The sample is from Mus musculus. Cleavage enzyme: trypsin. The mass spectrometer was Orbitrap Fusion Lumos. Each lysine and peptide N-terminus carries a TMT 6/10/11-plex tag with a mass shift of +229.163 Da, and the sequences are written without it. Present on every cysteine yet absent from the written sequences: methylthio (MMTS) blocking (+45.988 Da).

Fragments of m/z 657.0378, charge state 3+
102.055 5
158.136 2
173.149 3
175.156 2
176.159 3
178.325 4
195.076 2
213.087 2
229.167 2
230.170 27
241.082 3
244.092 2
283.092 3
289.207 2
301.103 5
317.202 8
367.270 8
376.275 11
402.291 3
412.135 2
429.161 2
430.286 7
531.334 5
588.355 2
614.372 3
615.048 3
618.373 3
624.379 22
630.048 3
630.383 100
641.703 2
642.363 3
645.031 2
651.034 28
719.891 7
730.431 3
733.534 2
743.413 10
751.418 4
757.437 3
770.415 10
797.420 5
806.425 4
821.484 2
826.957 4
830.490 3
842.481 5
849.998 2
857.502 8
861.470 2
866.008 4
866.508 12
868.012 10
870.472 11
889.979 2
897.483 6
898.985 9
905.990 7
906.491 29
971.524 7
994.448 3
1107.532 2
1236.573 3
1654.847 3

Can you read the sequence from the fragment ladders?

The neutral mass calculated from the precursor m/z 657.0378 and charge 3+ is 1968.092 Da.

b ladder as read from the N-terminus, with a proton (1.007) as the base:
b1 317.202: +316.195 = S with the terminal +229.16
b2 430.286: +113.084 = L/I
b3 531.334: +101.048 = T
b4 588.355: +57.021 = G
b5 751.418: +163.063 = Y
b6 994.448: +243.030 = Y(+79.97)
b7 1107.532: +113.084 = L/I
b8 1236.573: +129.041 = E
Last b ion to MH+ minus water: 714.52 = perhaps K(+229.16) + K(+229.16)

These singly charged ions give only part of the sequence: SLTGYY[+79.9663]LE{714.52}. L is written for L/I.

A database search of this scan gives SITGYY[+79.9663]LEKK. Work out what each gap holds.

Gap 714.52 -> K[+229.1629]K[+229.1629] (714.516)
Peptide mass: 1968.094 Da (calculated).

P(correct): 95%
Assignments:
102.055 immonium E
230.170 intact tag
289.207 a1
317.202 b1
367.270 y2++
376.275 y1
402.291 a2
430.286 b2
531.334 b3
588.355 b4
624.379 precursor-H3PO4+++
651.034 precursor-H2O+++
719.891 y7++
733.534 y2
751.418 b5
770.415 y8++
797.420 b9++
826.957 y9++
994.448 b6
1107.532 b7
1236.573 b8